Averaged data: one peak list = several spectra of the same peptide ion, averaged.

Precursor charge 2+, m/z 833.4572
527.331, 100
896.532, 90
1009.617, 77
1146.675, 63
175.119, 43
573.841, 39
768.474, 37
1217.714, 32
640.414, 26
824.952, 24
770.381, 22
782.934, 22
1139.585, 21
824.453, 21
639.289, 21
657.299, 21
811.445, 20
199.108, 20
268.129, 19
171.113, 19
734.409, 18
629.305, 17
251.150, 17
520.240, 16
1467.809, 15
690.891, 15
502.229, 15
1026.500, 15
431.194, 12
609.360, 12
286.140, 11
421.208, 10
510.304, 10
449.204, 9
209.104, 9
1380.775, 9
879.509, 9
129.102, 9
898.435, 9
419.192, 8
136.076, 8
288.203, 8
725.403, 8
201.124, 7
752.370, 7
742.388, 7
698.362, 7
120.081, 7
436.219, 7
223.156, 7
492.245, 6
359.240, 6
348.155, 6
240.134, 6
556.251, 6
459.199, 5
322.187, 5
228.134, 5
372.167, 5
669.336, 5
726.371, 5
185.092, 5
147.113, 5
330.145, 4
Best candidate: TPSYAHLQQIPAAIR 99%
Modifications: none; Matched intensity: 94%; Stretches of unproven order: P11-A12
Peaks accounted for: [(136.076, "imm. Y"), (171.113, "a2"), (175.119, "y1"), (185.092, "int PS"), (199.108, "b2"), (209.104, "int AH"), (223.156, "int HL-28"), (240.134, "int PAA"), (251.150, "int HL"), (268.129, "b3-18"), (286.140, "b3"), (288.203, "y2"), (322.187, "int AHL"), (330.145, "int PSY-18"), (348.155, "int PSY"), (359.240, "y3"), (372.167, "int YAH"), (419.192, "int PSYA"), (421.208, "a4"), (431.194, "b4-18"), (449.204, "b4"), (459.199, "int SYAH"), (492.245, "a5"), (502.229, "b5-18"), (510.304, "y5-17"), (520.240, "b5"), (527.331, "y5"), (556.251, "int PSYAH"), (573.841, "y10^2+"), (609.360, "y11^2+"), (629.305, "a6"), (639.289, "b6-18"), (640.414, "y6"), (657.299, "b6"), (669.336, "int PSYAHL"), (690.891, "y12^2+"), (725.403, "y13-18^2+"), (734.409, "y13^2+"), (742.388, "a7"), (752.370, "b7-18"), (768.474, "y7"), (770.381, "b7"), (782.934, "y14^2+"), (824.453, "prec-18^2+"), (824.952, "prec-17^2+"), (879.509, "y8-17"), (896.532, "y8"), (898.435, "b8"), (1009.617, "y9"), (1026.500, "b9"), (1139.585, "b10"), (1146.675, "y10"), (1217.714, "y11"), (1380.775, "y12"), (1467.809, "y13")]

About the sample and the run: This sample is of Escherichia coli origin. Method used for fragmentation: HCD.